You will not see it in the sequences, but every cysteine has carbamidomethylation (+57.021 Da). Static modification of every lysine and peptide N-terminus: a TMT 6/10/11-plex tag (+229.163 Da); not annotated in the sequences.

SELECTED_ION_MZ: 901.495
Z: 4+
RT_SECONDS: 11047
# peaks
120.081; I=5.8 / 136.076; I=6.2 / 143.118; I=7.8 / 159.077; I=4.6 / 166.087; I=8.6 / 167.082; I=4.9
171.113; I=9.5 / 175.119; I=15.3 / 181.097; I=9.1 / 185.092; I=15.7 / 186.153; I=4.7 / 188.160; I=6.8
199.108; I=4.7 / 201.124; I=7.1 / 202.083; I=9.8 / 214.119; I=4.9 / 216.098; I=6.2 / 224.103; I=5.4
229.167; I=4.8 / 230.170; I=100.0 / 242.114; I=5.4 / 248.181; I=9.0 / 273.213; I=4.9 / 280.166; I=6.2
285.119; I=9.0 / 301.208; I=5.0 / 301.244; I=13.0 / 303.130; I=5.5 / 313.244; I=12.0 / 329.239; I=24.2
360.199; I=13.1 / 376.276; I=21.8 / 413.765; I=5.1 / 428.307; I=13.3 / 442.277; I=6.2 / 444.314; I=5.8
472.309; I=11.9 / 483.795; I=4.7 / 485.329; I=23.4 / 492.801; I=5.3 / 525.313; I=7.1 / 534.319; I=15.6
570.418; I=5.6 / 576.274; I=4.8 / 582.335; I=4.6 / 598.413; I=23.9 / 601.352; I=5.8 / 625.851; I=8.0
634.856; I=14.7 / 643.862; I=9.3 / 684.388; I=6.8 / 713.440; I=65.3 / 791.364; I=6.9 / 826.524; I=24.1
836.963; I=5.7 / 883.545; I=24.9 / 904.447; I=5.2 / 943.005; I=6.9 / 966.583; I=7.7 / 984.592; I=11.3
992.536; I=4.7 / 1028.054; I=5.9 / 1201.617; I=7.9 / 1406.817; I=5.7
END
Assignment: VVGIDLGTTNSVVAVM(ox)EGGKPTVITNSEGQR
Posterior probability: 0.99
Alternatives: nothing close
PTMs: oxidation on M16
Formula: C148[13C]8H266N40[15N]2O52S
Cleavages seen: 15 of 30
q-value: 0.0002
Protein: Chaperone protein dnaK (dnaK, Q4G366)
Location: 4-34
Observed mass: 3601.951 Da
Identified fragments: 230.170 [tag ion] | 713.440 [b5] | 883.545 [b7] | 329.239 [b1] | 826.524 [b6] | 598.413 [b4] | 485.329 [b3] | 175.119 [y1] | 428.307 [b2] | 360.199 [y3] | 301.244 [a1] | 472.309 [GGK internal] | 984.592 [b8] | 202.083 [NS internal] | 171.113 [GI internal] | 181.097 [PT-H2O internal] | 285.119 [TNS-H2O internal] | 1201.617 [y11] | 143.118 [GI-CO internal] | 966.583 [b8-H2O] | 201.124 [TV internal] | 791.364 [y7] | 216.098 [TN internal] | 601.352 [EGGK internal] | 836.963 [y14^2] | 570.418 [a4] | 303.130 [TNS internal] | 904.447 [y8] | 576.274 [y5] | 199.108 [PT internal] | 159.077 [GT internal]

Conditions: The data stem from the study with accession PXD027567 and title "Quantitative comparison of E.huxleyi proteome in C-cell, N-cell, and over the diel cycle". The sample derives from Emiliania huxleyi. The enzyme used for digestion was trypsin. The instrument in this experiment was Q Exactive HF; ions were fragmented by HCD.